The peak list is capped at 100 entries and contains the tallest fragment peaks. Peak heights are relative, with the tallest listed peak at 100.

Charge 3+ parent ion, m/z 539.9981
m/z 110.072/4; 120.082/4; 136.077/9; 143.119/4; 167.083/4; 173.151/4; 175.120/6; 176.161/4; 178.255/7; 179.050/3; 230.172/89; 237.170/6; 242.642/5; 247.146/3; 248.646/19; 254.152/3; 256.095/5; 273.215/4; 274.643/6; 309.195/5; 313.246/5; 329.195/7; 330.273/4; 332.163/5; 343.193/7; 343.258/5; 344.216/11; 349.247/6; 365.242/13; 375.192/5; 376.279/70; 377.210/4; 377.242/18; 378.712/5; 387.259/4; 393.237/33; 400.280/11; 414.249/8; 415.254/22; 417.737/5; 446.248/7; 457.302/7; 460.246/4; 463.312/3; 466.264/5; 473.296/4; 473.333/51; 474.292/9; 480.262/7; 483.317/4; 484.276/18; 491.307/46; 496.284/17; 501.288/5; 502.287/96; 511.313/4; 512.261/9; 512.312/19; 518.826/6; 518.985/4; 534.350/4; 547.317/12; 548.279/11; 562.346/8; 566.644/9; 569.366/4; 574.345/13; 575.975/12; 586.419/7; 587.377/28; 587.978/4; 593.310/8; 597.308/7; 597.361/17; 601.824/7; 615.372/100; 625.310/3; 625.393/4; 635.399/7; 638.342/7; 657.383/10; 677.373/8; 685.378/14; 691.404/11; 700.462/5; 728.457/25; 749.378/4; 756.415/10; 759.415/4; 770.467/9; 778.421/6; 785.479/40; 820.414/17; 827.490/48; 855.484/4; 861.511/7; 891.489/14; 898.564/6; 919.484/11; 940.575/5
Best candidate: (+229.16)-GIM(+31.99)EQVILPK(+229.16)
How sure: possible
Could also be: nothing close
Observed mass: 1616.972 Da
Ions assigned:
mz,ion
230.172,intact tag
376.279,y1+
473.333,y2+
820.414,b5+
891.489,a6+
400.280,b2+
919.484,b6+
586.419,y3+
237.170,y2++

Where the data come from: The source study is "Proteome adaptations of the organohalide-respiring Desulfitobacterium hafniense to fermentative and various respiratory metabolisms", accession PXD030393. The sample was obtained from Desulfitobacterium hafniense DCB-2. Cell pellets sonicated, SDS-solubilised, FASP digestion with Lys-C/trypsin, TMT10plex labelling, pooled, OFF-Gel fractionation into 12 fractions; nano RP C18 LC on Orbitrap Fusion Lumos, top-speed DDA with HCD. Protein digestion was performed with trypsin. Setup: Orbitrap Fusion Lumos, HCD.